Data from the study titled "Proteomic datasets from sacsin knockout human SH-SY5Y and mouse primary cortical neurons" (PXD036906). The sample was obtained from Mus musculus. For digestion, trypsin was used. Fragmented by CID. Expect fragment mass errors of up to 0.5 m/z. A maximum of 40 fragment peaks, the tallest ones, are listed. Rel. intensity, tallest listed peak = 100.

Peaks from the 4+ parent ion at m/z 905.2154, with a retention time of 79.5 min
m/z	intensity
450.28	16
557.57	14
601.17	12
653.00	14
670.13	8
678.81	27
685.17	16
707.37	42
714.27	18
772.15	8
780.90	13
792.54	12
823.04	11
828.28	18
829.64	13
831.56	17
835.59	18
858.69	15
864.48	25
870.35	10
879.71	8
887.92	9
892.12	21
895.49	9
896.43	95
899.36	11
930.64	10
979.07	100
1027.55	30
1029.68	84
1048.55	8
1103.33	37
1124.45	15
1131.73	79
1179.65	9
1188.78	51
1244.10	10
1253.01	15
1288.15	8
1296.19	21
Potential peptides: {"[TMT6plex]-EGANINAQSQNGFTPLYMAAQENHIDVVK[TMT6plex]": 0.90}
Modified residues: a TMT 6/10/11-plex tag on the N-terminus and a TMT 6/10/11-plex tag on K29
Precursor mass error: -0.7 ppm
Backbone bonds with an ion: 13 of 28
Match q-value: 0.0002
From protein: Ankyrin-2 (Ank2, Q8C8R3)
Position in protein: 119-147
Species: Mus musculus
Neutral mass: 3616.832 Da
Order not fixed by the main ion series: E1-N4, L16-Y17, M18-K29
Peak identities: {"979.07": "y15^2", "1029.68": "y16^2", "1131.73": "y18^2", "1188.78": "y19^2", "707.37": "b12^2", "1103.33": "y17^2", "1027.55": "b8", "864.48": "y21^3", "1296.19": "y21^2", "835.59": "y20^3", "714.27": "b5", "828.28": "b6", "831.56": "b14^2", "450.28": "b7^2", "1253.01": "y20^2", "653.00": "y15^3", "780.90": "b13^2", "601.17": "b4", "792.54": "y12^2", "899.36": "b7", "930.64": "y14^2", "1179.65": "y19-18^2", "879.71": "b15^2"}